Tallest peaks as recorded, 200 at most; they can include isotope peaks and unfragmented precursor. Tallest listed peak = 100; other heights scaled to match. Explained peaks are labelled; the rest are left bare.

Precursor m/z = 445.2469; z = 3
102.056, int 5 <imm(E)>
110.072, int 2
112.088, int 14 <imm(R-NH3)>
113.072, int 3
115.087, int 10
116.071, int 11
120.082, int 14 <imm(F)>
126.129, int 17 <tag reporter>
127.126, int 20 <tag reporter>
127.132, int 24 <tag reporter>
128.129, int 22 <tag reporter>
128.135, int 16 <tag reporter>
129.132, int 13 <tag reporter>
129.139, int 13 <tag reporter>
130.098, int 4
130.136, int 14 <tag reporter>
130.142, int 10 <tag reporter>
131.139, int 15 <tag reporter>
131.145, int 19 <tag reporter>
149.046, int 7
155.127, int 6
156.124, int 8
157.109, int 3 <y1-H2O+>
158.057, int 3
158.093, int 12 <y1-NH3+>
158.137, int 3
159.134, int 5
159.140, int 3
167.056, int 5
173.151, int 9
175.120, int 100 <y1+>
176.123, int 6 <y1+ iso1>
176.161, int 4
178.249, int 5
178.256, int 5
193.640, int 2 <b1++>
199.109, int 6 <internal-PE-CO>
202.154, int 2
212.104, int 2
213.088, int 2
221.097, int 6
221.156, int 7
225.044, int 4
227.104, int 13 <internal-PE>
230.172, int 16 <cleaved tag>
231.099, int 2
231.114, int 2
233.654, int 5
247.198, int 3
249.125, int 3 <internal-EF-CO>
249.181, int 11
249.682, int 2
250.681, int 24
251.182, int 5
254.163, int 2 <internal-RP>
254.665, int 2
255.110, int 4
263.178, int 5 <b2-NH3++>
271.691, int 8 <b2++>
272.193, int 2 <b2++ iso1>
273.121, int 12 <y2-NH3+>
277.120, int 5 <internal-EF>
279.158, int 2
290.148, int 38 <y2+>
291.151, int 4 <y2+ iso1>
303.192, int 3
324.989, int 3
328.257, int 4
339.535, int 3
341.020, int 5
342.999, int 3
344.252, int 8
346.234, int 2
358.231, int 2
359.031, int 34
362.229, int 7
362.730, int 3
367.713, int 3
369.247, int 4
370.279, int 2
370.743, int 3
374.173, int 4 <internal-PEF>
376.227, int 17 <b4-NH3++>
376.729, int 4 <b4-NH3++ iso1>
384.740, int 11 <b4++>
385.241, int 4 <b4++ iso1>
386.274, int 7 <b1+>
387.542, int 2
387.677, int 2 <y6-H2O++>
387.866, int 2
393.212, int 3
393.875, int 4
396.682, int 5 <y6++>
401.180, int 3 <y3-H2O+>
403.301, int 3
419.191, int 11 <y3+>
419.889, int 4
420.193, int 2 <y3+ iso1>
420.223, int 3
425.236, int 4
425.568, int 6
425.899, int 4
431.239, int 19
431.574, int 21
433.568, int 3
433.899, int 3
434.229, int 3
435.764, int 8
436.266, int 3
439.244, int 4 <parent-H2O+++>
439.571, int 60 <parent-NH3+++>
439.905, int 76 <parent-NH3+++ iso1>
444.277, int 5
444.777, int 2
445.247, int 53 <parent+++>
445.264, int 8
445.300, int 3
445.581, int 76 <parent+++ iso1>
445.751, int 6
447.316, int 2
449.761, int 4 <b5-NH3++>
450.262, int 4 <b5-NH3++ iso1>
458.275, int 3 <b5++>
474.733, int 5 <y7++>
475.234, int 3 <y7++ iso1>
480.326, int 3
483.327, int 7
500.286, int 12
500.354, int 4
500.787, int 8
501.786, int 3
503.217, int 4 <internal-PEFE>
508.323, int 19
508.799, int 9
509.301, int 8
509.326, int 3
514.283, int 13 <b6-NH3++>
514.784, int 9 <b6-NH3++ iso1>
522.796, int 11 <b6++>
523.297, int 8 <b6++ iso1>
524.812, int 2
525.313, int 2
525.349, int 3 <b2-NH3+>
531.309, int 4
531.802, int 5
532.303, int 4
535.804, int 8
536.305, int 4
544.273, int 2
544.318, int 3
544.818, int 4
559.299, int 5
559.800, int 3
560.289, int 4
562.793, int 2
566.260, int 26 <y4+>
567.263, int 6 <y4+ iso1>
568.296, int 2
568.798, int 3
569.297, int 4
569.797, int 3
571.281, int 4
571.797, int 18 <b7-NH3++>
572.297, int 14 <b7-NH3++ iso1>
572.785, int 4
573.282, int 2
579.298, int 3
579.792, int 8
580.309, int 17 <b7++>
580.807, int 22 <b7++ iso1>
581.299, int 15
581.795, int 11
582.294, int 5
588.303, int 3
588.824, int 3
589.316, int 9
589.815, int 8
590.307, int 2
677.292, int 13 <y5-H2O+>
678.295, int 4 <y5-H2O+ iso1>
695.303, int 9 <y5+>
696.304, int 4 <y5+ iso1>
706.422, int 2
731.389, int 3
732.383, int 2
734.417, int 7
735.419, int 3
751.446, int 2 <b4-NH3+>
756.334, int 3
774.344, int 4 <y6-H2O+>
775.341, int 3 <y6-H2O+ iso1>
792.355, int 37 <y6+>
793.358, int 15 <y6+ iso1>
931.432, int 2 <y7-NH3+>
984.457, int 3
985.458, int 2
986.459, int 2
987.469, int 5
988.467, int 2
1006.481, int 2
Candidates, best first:
#1 [+229.1629]-RRPEFEDR | secure
Molecular formula: C54[13C]4H93N18[15N]O17 | Calculated mass: 1332.7101 Da | Explained intensity: 62% | Backbone bonds with an ion: 7 of 7 | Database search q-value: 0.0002 | From protein: TIGR02677 family protein (Dhaf_2033, B8FRF5) | Residues: 53-60

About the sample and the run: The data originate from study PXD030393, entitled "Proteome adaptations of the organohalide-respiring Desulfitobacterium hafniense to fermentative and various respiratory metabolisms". Sample from Desulfitobacterium hafniense DCB-2. Recorded for this sample: strain: DCB-2; material: cells; extract: OFF-Gel peptide fraction; fraction: 07. Protein digestion was performed with trypsin. The mass spectrometer used was Orbitrap Fusion Lumos, with HCD as the fragmentation method.